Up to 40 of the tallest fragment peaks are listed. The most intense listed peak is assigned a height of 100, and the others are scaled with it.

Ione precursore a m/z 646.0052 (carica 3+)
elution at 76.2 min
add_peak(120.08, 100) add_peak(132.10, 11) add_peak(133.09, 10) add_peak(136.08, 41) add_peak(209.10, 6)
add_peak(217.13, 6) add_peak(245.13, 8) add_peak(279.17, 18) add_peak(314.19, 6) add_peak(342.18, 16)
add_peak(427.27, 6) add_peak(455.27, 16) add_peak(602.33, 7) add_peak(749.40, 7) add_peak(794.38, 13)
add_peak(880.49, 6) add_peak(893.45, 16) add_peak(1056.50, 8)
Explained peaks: 132.10: y1, 279.17: y2, 880.49: y7, 209.10: b2, 794.38: b7, 893.45: b8, 1056.50: b9, 217.13: internal-PF-CO, 245.13: internal-PF, 342.18: internal-PPF, 455.27: internal-PPFL, 602.33: internal-PPFLF, 749.40: internal-PPFLFF, 120.08: immonium F, 136.08: immonium Y
Peptide: AHQNTLEVYPPFLFFL (probable)
Modifications: none
Intensity explained: 93%
Backbone bonds with an ion: 6 of 15
Neutral mass: 1934.994 Da
Peptide ends: one end was not made by the enzyme

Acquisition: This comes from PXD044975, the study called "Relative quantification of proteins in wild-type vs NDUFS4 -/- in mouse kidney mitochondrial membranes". Origin (species): Mus musculus. Experimental condition: material: kidney mitochondrial membranes; genotype: wild type; health: healthy; time: age 4-5 weeks. Protease used: trypsin. Run on Q Exactive HF, fragmented with HCD.